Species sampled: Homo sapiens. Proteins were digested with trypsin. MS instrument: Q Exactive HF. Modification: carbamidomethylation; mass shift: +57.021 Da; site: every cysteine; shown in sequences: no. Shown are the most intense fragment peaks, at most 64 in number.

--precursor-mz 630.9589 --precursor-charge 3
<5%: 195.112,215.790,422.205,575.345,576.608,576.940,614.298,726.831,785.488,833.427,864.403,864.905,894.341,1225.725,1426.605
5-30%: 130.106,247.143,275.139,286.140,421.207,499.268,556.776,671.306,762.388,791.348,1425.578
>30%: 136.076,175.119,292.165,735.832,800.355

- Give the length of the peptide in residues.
  15 residues long.

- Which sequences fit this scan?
  - YKEENDDFASFRVDR: high, 99%

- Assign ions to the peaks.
  y1 at 175.12 | y3++ at 195.11 | y8++ at 499.27 | y9++ at 556.78 | y10++ at 614.30 | y11++ at 671.31 | y12++ at 735.83 | y13++ at 800.36 | y14++ at 864.40 | b2 at 292.17 | b3 at 421.21 | b7 at 894.34 | y6-NH3 at 762.39 | y7-NH3 at 833.43 | y12-H2O++ at 726.83 | y13-H2O++ at 791.35 | b2-NH3 at 275.14 | imm(Y) at 136.08 | y14++ isotope at 864.91